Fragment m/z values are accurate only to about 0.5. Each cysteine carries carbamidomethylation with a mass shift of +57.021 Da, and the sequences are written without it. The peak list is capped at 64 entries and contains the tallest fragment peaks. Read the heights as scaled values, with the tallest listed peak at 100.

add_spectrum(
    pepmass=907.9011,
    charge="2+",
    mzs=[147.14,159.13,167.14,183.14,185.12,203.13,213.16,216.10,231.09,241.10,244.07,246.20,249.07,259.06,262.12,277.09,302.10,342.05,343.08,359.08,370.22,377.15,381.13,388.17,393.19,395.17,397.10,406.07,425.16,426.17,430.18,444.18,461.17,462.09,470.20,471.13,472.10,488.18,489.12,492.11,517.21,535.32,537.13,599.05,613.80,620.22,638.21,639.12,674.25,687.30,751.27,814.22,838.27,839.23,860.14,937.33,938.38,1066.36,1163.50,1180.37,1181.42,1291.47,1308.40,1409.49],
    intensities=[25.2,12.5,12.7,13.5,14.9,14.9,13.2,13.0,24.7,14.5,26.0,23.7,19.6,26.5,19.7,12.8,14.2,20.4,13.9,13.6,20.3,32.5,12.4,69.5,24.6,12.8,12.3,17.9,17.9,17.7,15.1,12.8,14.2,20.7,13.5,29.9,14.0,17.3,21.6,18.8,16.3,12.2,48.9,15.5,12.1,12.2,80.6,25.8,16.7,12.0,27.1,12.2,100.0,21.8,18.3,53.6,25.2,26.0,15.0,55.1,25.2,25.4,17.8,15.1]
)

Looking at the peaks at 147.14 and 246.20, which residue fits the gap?
Spacing 99.06 -> valine (V), residue mass 99.07.

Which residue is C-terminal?
Lysine, symbol K.

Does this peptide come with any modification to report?
Yes, list oxidation on M3.

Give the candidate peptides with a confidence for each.
EEM(+15.99)TQNEVSITCMVK, very high, 99%

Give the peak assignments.
838.27 = y7, 638.21 = y5, 1180.37 = y10, 937.33 = y8, 537.13 = y4, 377.15 = y3, 751.27 = y6, 259.06 = b2, 1066.36 = y9, 639.12 = y5 isotope, 1291.47 = y11-NH3, 1181.42 = y10 isotope, 147.14 = y1, 938.38 = y8 isotope, 231.09 = a2, 246.20 = y2, 839.23 = y7 isotope, 489.12 = b4-H2O, 860.14 = b7-H2O, 406.07 = b3, 1308.40 = y11, 1409.49 = y12, 359.08 = y3-H2O, 620.22 = y5-H2O